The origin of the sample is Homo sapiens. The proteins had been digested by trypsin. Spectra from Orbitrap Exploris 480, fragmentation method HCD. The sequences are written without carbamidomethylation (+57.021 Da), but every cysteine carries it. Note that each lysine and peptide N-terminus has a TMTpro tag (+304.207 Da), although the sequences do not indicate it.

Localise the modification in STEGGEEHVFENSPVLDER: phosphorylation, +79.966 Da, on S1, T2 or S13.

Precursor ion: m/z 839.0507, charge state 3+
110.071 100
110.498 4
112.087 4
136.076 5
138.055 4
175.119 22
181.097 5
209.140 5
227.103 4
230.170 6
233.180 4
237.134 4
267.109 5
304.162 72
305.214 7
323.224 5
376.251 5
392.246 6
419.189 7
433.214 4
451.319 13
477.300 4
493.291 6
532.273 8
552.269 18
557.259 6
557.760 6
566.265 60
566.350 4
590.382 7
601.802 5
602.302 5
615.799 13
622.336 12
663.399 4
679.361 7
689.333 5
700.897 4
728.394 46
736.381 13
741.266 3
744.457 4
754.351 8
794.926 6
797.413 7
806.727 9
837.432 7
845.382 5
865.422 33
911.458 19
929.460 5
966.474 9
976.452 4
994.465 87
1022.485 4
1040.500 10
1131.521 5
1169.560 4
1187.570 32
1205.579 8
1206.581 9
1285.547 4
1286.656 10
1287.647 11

With the modification at S13, the peptide reads STEGGEEHVFENS[Phospho]PVLDER. S13 fits b8^2 at 566.265, b6 at 865.422 and b7 at 994.465; the alternative, T2, fails to. The site that agrees with b8^2 at 566.265, b6 at 865.422 and b7 at 994.465 is S13 and not S1.

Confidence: near certain, 99%
Peaks accounted for: 175.12 is y1, 304.16 is y2, 419.19 is y3, 532.27 is y4, 728.39 is y6, 1285.55 is y10, 392.25 is b1, 493.29 is b2, 622.34 is b3, 679.36 is b4, 736.38 is b5, 865.42 is b6, 994.47 is b7, 1131.52 is b8, 566.27 is b8^2, 615.80 is b9^2, 689.33 is b10^2, 797.41 is y7-98, 911.46 is y8-98, 1040.50 is y9-98, 1187.57 is y10-98, 976.45 is b7-18, 557.26 is b8-18^2, 845.38 is b13-98^2, 837.43 is a6, 966.47 is a7, 209.14 is internal-HV-28, 237.13 is internal-HV, 267.11 is internal-EH, 110.07 is H immonium, 112.09 is R-17 immonium, 305.21 is intact tag, 557.76 is b8-18^2 iso1